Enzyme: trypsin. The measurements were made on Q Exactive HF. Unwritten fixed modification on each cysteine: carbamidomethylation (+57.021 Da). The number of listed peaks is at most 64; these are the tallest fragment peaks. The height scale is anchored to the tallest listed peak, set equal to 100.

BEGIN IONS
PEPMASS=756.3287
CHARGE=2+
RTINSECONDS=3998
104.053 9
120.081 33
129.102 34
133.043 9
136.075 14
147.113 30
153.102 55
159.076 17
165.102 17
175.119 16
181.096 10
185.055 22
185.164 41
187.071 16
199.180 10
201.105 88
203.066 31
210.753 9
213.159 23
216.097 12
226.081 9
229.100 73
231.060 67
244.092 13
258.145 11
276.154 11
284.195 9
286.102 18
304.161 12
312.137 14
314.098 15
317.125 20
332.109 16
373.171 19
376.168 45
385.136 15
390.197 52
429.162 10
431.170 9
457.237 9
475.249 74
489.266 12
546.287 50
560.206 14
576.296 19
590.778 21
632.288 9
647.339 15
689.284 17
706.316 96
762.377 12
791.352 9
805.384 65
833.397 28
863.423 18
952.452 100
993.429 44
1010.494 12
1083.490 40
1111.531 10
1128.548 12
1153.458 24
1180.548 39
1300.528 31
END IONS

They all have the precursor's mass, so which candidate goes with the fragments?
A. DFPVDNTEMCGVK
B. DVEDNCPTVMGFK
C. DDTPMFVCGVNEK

Answer: C

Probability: 99%
Ion assignments: y_8 952.452; y_6 706.316; int. PM-CO 201.105; int. PM 229.100; b_2 231.060; y_7 805.384; y_3 390.197; y_5 546.287; int. PMF 376.168; y_9 1083.490; y_10 1180.548; y_1-H2O 129.102; immonium F 120.081; a_2 203.066; y_1 147.113; y_10 2+ 590.778; int. VCG 317.125; y_3-NH3 373.171; y_6-NH3 689.284; b_3 332.109; b_3-H2O 314.098; b_5 560.206; int. NE 244.092; y_4 489.266; int. NE-CO 216.097; y_2-H2O 258.145; y_2 276.154; b_4 429.162; immonium C(cam) 133.043; immonium M 104.053; int. CGVN 431.170; int. NE-H2O 226.081
Likely also present: DASGATFTWTPSSGK (2+, m/z 756.85): b_2 187.071; y_5 475.249; y_6 576.296; y_7 762.377; y_8 863.423; y_9 1010.494